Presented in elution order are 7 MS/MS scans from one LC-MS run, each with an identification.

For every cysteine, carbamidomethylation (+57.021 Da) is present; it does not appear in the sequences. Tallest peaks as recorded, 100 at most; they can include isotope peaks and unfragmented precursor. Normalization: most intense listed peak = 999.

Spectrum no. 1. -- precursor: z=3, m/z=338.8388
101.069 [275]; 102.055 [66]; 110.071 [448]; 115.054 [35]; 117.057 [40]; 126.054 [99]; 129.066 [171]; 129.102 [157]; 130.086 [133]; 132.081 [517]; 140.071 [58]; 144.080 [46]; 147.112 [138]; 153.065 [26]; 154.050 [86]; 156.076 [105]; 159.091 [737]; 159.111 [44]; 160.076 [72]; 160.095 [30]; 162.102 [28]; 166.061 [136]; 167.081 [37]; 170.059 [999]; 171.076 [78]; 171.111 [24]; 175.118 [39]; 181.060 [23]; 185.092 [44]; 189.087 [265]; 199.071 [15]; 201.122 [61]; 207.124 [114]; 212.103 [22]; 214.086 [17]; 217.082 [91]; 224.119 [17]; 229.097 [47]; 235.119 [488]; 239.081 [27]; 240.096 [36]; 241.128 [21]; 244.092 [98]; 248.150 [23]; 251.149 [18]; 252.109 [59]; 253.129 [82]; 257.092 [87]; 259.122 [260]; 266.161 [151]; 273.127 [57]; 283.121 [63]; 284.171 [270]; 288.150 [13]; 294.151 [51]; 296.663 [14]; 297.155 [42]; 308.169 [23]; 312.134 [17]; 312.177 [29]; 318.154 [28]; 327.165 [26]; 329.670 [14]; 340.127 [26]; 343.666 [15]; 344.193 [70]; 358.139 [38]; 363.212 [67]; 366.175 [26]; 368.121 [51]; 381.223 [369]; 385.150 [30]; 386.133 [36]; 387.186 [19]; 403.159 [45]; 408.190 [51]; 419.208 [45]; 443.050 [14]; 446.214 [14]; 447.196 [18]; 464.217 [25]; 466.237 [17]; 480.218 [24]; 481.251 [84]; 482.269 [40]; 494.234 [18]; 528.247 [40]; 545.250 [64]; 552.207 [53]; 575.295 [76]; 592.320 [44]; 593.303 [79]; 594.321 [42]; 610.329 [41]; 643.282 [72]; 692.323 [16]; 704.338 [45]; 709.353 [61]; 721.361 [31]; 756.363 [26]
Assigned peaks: y1 +K (147.112) | y2 +M[+15.9949] (294.151) | y3 +N (408.190) | y4 +H (545.250) | y4^2+ (273.127) | y5^2+ +L (329.670) | y6^2+ +D (387.186) | b2 +LG (171.111) | b7 (721.361) | y1-H2O (129.102) | y1-NH3 (130.086) | y3-CH4SO (344.193) | y4-CH4SO (481.251) | y4-CH4SO^2+ (241.128) | b7-NH3 (704.338) | imm(H) (110.071)
Proposed sequence: LGADLHNM[+15.9949]K
Confidence in the match: 90%
Chemical formula: C42H71N13O14S | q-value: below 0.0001

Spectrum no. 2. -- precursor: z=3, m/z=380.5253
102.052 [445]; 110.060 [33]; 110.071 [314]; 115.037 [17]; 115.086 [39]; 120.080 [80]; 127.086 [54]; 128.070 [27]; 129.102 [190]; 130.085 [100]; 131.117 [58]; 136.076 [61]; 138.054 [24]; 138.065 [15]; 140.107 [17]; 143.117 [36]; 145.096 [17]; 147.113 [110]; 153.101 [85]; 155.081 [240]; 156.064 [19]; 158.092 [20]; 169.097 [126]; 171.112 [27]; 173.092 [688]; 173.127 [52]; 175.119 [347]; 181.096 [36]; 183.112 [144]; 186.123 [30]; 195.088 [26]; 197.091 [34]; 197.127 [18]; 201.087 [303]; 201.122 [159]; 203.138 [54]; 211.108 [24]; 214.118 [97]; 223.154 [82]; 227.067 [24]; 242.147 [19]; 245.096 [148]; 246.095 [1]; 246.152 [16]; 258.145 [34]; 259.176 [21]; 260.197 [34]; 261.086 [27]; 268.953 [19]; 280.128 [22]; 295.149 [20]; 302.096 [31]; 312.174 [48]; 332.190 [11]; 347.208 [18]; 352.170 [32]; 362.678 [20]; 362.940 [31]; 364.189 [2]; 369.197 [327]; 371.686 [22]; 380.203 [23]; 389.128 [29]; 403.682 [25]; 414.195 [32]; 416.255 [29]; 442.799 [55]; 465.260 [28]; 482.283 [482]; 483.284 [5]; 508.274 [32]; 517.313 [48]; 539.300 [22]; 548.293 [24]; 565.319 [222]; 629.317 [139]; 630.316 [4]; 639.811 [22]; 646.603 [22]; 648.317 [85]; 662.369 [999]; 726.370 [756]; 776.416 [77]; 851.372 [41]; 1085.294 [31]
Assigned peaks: y1 +R (175.119) | y2 +H (312.174) | y3 +G (369.197) | y4 +L (482.283) | y5 +M[+15.9949] (629.317) | y6 +P (726.370) | b2 +AE (201.087) | b4 +VN (414.195) | y1-NH3 (158.092) | y2-NH3 (295.149) | y3-NH3 (352.170) | y4-NH3 (465.260) | y5-CH4SO (565.319) | y6-CH4SO (662.369) | y7-CH4SO (776.416) | a2 (173.092) | internal-LG-CO (143.117) | internal-LG (171.112) | internal-VN-CO (186.123) | internal-GH (195.088) | internal-VN (214.118) | internal-PM[+15.9949] (245.096) | imm(H) (110.071) | y4 M+1 (483.284) | y5 M+1 (630.316)
Proposed sequence: AEVNPM[+15.9949]LGHR
Confidence in the match: 99%
Chemical formula: C47H78N16O15S | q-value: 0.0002

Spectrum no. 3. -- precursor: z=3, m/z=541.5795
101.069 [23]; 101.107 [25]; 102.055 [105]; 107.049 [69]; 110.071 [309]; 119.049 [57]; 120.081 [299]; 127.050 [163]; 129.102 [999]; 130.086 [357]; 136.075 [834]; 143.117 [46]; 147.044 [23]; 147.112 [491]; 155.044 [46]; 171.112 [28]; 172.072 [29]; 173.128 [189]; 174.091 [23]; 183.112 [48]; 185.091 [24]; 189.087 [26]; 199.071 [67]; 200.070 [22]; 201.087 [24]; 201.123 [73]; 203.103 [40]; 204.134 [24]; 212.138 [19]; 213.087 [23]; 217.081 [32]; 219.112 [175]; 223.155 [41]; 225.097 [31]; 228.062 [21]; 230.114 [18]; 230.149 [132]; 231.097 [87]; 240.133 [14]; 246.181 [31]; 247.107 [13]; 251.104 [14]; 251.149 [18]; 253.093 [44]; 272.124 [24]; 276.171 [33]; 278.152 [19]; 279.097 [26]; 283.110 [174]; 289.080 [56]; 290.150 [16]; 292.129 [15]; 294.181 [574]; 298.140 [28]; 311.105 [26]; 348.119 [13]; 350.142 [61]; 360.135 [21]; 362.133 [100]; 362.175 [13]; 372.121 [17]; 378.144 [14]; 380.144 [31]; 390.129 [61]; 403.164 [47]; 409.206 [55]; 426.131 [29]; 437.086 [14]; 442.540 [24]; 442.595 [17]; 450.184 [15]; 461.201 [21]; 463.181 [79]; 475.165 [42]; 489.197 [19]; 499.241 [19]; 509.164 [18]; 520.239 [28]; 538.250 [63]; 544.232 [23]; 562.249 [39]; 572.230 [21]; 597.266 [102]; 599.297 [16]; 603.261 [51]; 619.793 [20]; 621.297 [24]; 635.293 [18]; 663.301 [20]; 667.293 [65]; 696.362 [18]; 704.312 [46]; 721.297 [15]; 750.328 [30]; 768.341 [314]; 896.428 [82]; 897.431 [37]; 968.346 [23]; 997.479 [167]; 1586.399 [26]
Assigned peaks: y1 +K (147.112) | y2 +F (294.181) | y3 +D (409.206) | y4 +E (538.250) | y5 +E (667.293) | y6 +T (768.341) | y7 +K (896.428) | y8 +T (997.479) | y8^2+ (499.241) | y10^2+ +TV (599.297) | b2 +M[+15.9949]Y (311.105) | b3 +D (426.131) | y1-H2O (129.102) | y1-NH3 (130.086) | y2-H2O (276.171) | y4-H2O (520.239) | y6-H2O (750.328) | b2-CH4SO (247.107) | b3-CH4SO (362.133) | b4-CH4SO (463.181) | b4-H2O (509.164) | b5-CH4SO (562.249) | a2 (283.110) | internal-TV-CO (173.128) | internal-TV-H2O (183.112) | internal-DT-CO (189.087) | internal-DT-H2O (199.071) | internal-TV (201.123) | internal-TE-CO (203.103) | internal-TK-H2O (212.138) | internal-TE-H2O (213.087) | internal-DT (217.081) | internal-TK (230.149) | internal-TE (231.097) | internal-YD-CO (251.104) | internal-YD (279.097) | internal-YDT (380.144) | internal-TEED (475.165) | imm(K) (101.107) | imm(E) (102.055) | imm(F) (120.081) | imm(Y) (136.075) | y7 M+1 (897.431)
Proposed sequence: M[+15.9949]YDTVTKTEEDFK
Confidence in the match: 99%
Chemical formula: C70H107N15O27S | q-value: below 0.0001

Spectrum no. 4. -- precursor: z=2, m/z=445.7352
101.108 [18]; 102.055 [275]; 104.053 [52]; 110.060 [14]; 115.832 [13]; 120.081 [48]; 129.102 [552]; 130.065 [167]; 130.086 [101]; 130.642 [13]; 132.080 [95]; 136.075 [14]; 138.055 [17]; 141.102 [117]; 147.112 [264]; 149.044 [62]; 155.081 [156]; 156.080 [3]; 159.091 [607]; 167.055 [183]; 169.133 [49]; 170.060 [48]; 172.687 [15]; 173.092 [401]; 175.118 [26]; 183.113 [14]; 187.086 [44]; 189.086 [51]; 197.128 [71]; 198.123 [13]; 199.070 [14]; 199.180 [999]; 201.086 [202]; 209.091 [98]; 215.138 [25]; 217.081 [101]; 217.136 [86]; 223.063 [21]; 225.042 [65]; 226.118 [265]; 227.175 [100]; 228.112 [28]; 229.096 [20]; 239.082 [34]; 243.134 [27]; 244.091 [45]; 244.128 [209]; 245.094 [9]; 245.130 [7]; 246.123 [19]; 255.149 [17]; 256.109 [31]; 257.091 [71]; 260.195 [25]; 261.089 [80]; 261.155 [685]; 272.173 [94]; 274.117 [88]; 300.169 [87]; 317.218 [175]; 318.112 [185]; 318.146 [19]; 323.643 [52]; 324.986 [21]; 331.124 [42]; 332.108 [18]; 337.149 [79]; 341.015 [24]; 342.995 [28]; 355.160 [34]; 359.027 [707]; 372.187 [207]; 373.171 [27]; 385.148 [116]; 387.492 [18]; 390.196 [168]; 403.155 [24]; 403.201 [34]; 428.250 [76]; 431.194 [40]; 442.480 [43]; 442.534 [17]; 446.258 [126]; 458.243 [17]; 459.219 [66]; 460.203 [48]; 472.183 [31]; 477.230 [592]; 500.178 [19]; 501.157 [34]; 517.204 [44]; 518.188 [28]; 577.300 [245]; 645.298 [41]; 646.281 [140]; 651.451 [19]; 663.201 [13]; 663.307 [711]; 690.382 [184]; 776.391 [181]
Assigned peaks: y1 +K (147.112) | y2 +L (260.195) | y3 +G (317.218) | y5 +ME (577.300) | y6 +I (690.382) | b2 +AE (201.086) | y1-H2O (129.102) | y1-NH3 (130.086) | y4-H2O (428.250) | a2 (173.092) | imm(K) (101.108) | imm(E) (102.055) | imm(M) (104.053)
Proposed sequence: AEIMEGLK
Confidence in the match: 90%
Chemical formula: C38H67N9O13S | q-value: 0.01
Likely also present: ILWSENK, charge 2, m/z 445.24; its peaks: b2 (227.175) | y2 (261.155) | y3 (390.196) | y4 (477.230) | y5 (663.307) | y6 (776.391)

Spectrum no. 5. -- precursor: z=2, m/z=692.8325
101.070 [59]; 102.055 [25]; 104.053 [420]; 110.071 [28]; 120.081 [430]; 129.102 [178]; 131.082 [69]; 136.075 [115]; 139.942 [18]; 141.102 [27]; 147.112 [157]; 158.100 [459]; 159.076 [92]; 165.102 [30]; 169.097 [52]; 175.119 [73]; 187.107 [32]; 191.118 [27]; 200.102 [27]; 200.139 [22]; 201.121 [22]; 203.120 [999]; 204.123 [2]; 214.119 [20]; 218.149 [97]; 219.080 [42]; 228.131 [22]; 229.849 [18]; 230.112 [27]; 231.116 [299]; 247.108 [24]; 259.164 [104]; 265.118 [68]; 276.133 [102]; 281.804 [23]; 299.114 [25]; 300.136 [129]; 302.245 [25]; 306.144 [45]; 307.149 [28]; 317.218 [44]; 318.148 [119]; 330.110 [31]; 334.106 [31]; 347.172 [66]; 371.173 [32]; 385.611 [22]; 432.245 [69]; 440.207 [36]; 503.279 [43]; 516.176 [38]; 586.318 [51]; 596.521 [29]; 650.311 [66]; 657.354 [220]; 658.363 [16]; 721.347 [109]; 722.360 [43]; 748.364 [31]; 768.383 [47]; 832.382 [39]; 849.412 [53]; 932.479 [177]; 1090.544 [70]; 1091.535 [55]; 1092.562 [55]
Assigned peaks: y1 +K (147.112) | y2 +A (218.149) | y3 +V (317.218) | y4 +D (432.245) | y5 +A (503.279) | y6 +M[+15.9949] (650.311) | y7 +A (721.347) | y8 +Q (849.412) | b2 +MV (231.116) | b3 +S (318.148) | y1-H2O (129.102) | y2-H2O (200.139) | y2-NH3 (201.121) | y6-CH4SO (586.318) | y7-CH4SO (657.354) | y8-NH3 (832.382) | y9-CH4SO (932.479) | y11-CH4SO (1090.544) | b3-H2O (300.136) | b4-H2O (371.173) | a2 (203.120) | internal-SA-CO (131.082) | internal-SA (159.076) | internal-VS-H2O (169.097) | internal-VS (187.107) | internal-QA (200.102) | internal-AM[+15.9949] (219.080) | internal-FQ (276.133) | internal-SAF (306.144) | internal-M[+15.9949]AD (334.106) | internal-AFQ (347.172) | imm(Q) (101.070) | imm(M) (104.053) | imm(F) (120.081) | a2 M+1 (204.123) | y7-CH4SO M+1 (658.363)
Proposed sequence: MVSAFQAM[+15.9949]ADVAK
Confidence in the match: 99%
Chemical formula: C59H97N15O19S2 | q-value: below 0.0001

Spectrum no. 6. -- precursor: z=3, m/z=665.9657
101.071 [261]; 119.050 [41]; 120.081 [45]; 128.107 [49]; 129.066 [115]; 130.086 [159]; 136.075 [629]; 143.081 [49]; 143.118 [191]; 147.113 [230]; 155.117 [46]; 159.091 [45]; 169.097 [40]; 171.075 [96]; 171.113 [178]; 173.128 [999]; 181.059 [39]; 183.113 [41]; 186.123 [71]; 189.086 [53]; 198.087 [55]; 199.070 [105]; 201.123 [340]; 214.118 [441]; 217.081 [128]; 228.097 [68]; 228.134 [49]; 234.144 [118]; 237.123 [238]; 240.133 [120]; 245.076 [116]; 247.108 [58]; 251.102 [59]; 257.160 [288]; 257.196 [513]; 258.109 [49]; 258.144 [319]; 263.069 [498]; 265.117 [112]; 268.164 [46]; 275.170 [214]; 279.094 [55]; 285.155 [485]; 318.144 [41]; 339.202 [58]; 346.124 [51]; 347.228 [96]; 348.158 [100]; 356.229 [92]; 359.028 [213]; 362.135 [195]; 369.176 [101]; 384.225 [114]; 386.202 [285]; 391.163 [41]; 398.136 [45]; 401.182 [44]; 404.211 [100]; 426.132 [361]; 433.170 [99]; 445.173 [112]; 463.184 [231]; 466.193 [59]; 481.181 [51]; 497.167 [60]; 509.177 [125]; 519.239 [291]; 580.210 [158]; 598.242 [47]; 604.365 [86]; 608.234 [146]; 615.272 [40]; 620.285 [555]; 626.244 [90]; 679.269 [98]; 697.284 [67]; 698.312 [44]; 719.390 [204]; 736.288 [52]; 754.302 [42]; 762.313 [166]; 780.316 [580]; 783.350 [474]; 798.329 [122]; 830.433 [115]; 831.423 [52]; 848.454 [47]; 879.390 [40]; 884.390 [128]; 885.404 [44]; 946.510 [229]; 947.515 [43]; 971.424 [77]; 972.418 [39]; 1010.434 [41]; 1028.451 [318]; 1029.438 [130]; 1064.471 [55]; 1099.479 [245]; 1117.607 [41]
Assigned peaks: y1 +K (147.113) | y2 +Q (275.170) | y3 +E (404.211) | y4 +D (519.239) | y5 +T (620.285) | y6 +Y (783.350) | y7 +T (884.390) | y8 +S (971.424) | y9 +G (1028.451) | y10 +A (1099.479) | b2 +TV (201.123) | b3 +M[+15.9949] (348.158) | b4 +D (463.184) | b5 +Y (626.244) | b6 +A (697.284) | b7 +T (798.329) | y1-NH3 (130.086) | y2-H2O (257.160) | y2-NH3 (258.144) | y3-H2O (386.202) | y9-H2O (1010.434) | b2-H2O (183.113) | b4-H2O (445.173) | b5-H2O (608.234) | b6-H2O (679.269) | b7-H2O (780.316) | b8-H2O (879.390) | a2 (173.128) | internal-AG (129.066) | internal-VA-CO (143.118) | internal-ST-H2O (171.075) | internal-VA (171.113) | internal-ST (189.086) | internal-TD-H2O (199.070) | internal-TD (217.081) | internal-VAG (228.134) | internal-TY-CO (237.123) | internal-DE (245.076) | internal-TY-H2O (247.108) | internal-DY-CO (251.102) | internal-EQ (258.109) | internal-M[+15.9949]D (263.069) | internal-TY (265.117) | internal-DY (279.094) | internal-TDE (346.124) | internal-VM[+15.9949]D (362.135) | internal-M[+15.9949]DY (426.132) | internal-M[+15.9949]DYA (497.167) | imm(Q) (101.071) | imm(Y) (136.075)
Proposed sequence: TVM[+15.9949]DYATVAGSTYTDEQK
Confidence in the match: 99%
Chemical formula: C84H130N20O34S | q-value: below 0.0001

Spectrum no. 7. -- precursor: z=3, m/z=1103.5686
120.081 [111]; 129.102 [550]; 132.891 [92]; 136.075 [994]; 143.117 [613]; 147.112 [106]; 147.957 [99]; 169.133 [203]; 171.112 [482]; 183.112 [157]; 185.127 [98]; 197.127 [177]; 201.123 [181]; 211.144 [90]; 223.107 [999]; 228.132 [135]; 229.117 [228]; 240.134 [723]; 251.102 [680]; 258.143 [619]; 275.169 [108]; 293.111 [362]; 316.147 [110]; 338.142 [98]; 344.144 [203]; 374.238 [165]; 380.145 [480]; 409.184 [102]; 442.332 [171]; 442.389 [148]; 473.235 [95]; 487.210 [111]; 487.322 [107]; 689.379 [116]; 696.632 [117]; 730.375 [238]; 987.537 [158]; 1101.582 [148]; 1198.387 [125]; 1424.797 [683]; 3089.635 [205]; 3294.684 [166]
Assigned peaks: y1 +K (147.112) | y2 +Q (275.169) | y3 +V (374.238) | y4 +I (487.322) | y6 +SD (689.379) | y9 +AQV (987.537) | y10 +N (1101.582) | y13 +PLL (1424.797) | b2 +GI (171.112) | b3 +S (258.143) | y1-H2O (129.102) | b3-H2O (240.134) | a2 (143.117) | internal-PV-CO (169.133) | internal-IS-H2O (183.112) | internal-PV (197.127) | internal-IS (201.123) | internal-PL (211.144) | internal-SY-CO (223.107) | internal-LN (228.132) | internal-EV (229.117) | internal-SY (251.102) | internal-YE (293.111) | internal-SDI (316.147) | internal-EVD (344.144) | internal-SYE (380.145) | internal-PVFE (473.235) | internal-PVFEKE (730.375) | imm(F) (120.081) | imm(Y) (136.075)
Proposed sequence: GISYEVDIDYPVFEKEPLLNAQVSDIVQK
Confidence in the match: 90%
Chemical formula: C151H234N34O49 | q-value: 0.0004

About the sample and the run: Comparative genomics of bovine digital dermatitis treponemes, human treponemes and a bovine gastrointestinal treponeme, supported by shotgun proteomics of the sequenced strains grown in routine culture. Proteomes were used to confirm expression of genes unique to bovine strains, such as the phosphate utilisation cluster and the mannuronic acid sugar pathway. Digestion of the proteins employed trypsin. For these measurements the instrument was Q Exactive.